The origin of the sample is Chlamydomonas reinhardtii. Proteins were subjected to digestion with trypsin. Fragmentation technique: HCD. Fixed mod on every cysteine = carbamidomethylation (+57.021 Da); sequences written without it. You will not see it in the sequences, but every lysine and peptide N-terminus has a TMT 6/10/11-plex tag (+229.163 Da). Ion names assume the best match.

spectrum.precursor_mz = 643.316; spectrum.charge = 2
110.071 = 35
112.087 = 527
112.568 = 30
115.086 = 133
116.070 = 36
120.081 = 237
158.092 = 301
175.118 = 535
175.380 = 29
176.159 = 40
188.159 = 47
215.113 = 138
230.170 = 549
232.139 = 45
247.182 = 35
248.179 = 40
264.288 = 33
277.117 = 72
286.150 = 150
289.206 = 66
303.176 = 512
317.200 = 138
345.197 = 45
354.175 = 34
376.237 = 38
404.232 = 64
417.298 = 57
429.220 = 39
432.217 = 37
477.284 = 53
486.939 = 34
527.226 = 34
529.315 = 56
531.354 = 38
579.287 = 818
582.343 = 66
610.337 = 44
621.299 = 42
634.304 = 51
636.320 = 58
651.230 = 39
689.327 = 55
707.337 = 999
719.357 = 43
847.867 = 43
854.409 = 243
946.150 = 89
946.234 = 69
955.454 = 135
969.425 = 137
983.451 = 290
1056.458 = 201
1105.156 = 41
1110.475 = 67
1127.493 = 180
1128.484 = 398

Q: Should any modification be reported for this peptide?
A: No.

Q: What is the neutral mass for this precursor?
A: The m/z less the proton mass (1.00728), all multiplied by 2, is 1284.617 Da.

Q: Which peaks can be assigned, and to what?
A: y1 (175.118) | y2 (232.139) | y3 (303.176) | y4 (432.217) | y5 (579.287) | y9 (969.425) | b1 (317.200) | b2 (404.232) | b5 (707.337) | b6 (854.409) | b7 (983.451) | y1-NH3 (158.092) | y2-NH3 (215.113) | y3-NH3 (286.150) | b5-H2O (689.327) | a1 (289.206) | a2 (376.237) | a3 (477.284) | a7 (955.454) | precursor-H2O 2+ (634.304) | internal FE (277.117) | imm R-NH3 (112.087) | imm F (120.081) | tag ion (230.170)

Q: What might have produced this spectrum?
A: SSTSDFEAGR (99%)

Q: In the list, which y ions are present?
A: y1, y2, y3, y4, y5 and y9.

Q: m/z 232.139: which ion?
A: The peak at m/z 232.139 is the ion y2, which here means the last 2 residues (GR), charge 1+.

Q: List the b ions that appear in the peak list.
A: b1, b2, b5, b6 and b7.